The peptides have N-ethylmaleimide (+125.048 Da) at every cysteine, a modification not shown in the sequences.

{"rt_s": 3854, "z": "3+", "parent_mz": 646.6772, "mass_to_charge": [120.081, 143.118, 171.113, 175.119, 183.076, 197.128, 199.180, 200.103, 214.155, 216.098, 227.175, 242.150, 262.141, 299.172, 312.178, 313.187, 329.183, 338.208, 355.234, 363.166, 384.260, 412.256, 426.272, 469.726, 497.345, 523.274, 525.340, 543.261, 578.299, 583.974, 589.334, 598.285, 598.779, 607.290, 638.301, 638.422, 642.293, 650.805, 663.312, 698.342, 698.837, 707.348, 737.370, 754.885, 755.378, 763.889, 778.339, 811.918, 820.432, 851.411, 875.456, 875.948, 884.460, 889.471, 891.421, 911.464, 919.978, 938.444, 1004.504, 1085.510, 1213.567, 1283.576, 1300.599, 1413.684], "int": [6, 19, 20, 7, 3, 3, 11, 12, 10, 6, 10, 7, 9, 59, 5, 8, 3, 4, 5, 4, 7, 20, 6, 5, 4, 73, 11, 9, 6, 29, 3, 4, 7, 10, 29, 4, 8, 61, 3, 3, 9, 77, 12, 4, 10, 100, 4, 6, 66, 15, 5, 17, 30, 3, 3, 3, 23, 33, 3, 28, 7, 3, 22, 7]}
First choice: VAQIIISQFSNVDPNHR (confident)
PTMs: none
Share of listed intensity explained: 94%
Cleavages seen: 15 of 16
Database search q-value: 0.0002
Stretches of unproven order: P14-N15
Fragment assignments: {"175.12": "y1", "312.18": "y2", "523.27": "y4", "262.14": "y4^2", "638.30": "y5", "737.37": "y6", "851.41": "y7", "938.44": "y8", "469.73": "y8^2", "1085.51": "y9", "543.26": "y9^2", "1213.57": "y10", "607.29": "y10^2", "1300.60": "y11", "650.81": "y11^2", "1413.68": "y12", "707.35": "y12^2", "763.89": "y13^2", "820.43": "y14^2", "884.46": "y15^2", "919.98": "y16^2", "171.11": "b2", "299.17": "b3", "412.26": "b4", "525.34": "b5", "638.42": "b6", "598.29": "y10-H2O^2", "598.78": "y10-NH3^2", "1283.58": "y11-NH3", "642.29": "y11-NH3^2", "698.34": "y12-H2O^2", "698.84": "y12-NH3^2", "754.89": "y13-H2O^2", "755.38": "y13-NH3^2", "811.92": "y14-NH3^2", "875.46": "y15-H2O^2", "875.95": "y15-NH3^2", "911.46": "y16-NH3^2", "143.12": "a2", "384.26": "a4", "497.35": "a5", "199.18": "II-CO internal", "200.10": "AQ internal", "214.16": "QI-CO internal", "216.10": "SQ internal", "227.18": "II internal", "242.15": "QI internal", "313.19": "AQI internal", "329.18": "ISQ internal", "355.23": "QII internal", "363.17": "SQF internal", "426.27": "AQII internal", "120.08": "imm F"}

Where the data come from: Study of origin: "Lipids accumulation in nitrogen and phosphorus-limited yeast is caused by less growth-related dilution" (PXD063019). The study covers Yarrowia lipolytica and Rhodotorula toruloides. Proteins were subjected to digestion with trypsin. Fragmentation used: HCD.